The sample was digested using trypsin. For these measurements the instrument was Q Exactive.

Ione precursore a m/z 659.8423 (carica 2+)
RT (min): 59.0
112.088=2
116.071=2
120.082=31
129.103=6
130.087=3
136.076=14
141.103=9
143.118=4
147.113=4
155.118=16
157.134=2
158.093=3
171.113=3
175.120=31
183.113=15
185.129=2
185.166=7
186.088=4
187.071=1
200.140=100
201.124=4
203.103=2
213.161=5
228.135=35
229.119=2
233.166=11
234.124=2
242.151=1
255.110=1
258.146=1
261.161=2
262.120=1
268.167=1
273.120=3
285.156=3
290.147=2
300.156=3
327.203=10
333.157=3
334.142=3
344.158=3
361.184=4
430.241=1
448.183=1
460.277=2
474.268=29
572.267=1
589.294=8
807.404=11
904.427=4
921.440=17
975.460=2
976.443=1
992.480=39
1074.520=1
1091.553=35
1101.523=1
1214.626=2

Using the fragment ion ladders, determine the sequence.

The precursor's neutral mass is 1317.670 Da, given m/z 659.8423 and charge 2+.

The y-ion series, read from the C-terminus, with a start of 19.018 (water plus a proton):
y1 175.120: +156.102 = R
y2 290.147: +115.027 = D
y3 361.184: +71.037 = A
y4 474.268: +113.084 = L/I
y5 589.294: +115.026 = D
y7 807.404: +218.110 = a gap consistent with A + F
y8 921.440: +114.036 = N
y9 992.480: +71.040 = A
y10 1091.553: +99.073 = V
Between the last y ion and the whole peptide (MH+): 227.12 = a gap consistent with A + R, or L/I + N, or Q + V

Stepping through the b ions from the N-terminus, beginning from a proton (1.007):
b2 228.135: +227.128 = a gap consistent with A + R, or L/I + N, or Q + V
b3 327.203: +99.068 = V

These steps get as far as {227.128}VAN{218.110}DLADR, leaving the gaps open. Any L could be I.

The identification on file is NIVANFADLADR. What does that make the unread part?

NI accounts for the 227.128 gap (calc. 227.127).
FA accounts for the 218.110 gap (calc. 218.106).
Calculated mass 1317.668 Da; observed 1317.670 Da.

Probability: 0.99
Annotation: immonium R-17 (112.088); immonium F (120.082); int. VA-28 (143.118); int. LA-28 (157.134); y1-17 (158.093); int. VA (171.113); y1 (175.120); int. LA (185.129); int. IV-28 (185.166); int. AN (186.088); int. AD (187.071); a2 (200.140); int. DL-28 (201.124); int. IV (213.161); b2 (228.135); int. DL (229.119); int. NF-28 (234.124); int. NF (262.120); y2-17 (273.120); int. VAN (285.156); y2 (290.147); int. ADL (300.156); b3 (327.203); int. ANF (333.157); int. FAD (334.142); y3-17 (344.158); y3 (361.184); int. NFAD (448.183); y4 (474.268); y5-17 (572.267); y5 (589.294); y7 (807.404); y8-17 (904.427); y8 (921.440); y9-17 (975.460); y9 (992.480); y10-17 (1074.520); y10 (1091.553)